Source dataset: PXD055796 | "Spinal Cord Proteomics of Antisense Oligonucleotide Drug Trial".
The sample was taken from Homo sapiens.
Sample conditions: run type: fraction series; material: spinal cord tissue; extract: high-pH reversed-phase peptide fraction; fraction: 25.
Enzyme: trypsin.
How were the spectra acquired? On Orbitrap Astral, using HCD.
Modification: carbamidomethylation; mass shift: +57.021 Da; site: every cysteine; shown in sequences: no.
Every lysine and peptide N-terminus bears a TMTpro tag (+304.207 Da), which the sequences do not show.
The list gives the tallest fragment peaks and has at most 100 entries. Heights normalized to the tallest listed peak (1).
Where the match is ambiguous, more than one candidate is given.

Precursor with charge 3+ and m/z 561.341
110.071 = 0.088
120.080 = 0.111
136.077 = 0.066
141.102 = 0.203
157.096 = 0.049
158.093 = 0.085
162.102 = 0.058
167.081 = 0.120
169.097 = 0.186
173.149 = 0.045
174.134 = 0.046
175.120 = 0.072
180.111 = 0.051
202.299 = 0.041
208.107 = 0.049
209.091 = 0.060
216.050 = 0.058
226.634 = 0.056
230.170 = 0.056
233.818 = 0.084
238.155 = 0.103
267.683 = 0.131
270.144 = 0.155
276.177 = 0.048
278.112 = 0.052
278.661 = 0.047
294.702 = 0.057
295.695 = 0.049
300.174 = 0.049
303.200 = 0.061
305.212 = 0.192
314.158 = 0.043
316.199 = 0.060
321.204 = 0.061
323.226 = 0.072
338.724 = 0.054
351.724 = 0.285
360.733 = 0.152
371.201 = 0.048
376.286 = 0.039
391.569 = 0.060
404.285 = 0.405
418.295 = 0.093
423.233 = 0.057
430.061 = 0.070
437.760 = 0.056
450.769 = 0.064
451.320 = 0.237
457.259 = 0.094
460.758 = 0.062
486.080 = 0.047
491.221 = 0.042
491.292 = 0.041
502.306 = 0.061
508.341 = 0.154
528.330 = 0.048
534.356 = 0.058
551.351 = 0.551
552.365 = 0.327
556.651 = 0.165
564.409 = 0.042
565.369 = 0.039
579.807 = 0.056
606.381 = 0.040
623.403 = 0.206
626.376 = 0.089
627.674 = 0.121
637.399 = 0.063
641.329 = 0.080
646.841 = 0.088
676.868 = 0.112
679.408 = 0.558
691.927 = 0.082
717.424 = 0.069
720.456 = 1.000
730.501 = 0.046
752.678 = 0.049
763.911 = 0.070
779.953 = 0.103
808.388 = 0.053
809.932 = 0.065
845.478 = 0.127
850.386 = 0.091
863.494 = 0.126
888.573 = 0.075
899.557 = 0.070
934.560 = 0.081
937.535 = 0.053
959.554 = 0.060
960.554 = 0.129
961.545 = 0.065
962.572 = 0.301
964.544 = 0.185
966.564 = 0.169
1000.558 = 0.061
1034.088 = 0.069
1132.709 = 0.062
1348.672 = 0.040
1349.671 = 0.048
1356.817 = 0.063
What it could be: {"VFQPSVPATK": 0.99}
Modified residues: only the fixed ones
Intensity explained: 50%
Backbone bonds with an ion: 8 of 9
Protein match: RalBP1-associated Eps domain-containing protein 2 (REPS2, Q8NFH8)
Protein's organism: Homo sapiens
Neutral mass: 1681.001 Da
Residues whose order the peaks leave open: P4-S5
Explained peaks: imm F = 120.080; int. PA-CO = 141.102; int. PA = 169.097; y2-H2O(2+) = 267.683; int. PAT = 270.144; y3-H2O(2+) = 303.200; tag ion = 305.212; y4-H2O(2+) = 351.724; y4(2+) = 360.733; a1 = 376.286; b1 = 404.285; y1 = 451.320; y7(2+) = 502.306; y2-H2O = 534.356; b2 = 551.351; y2 = 552.365; y3-NH3 = 606.381; y3 = 623.403; b3 = 679.408; y4 = 720.456; b5-H2O = 845.478; b5 = 863.494; b6 = 962.572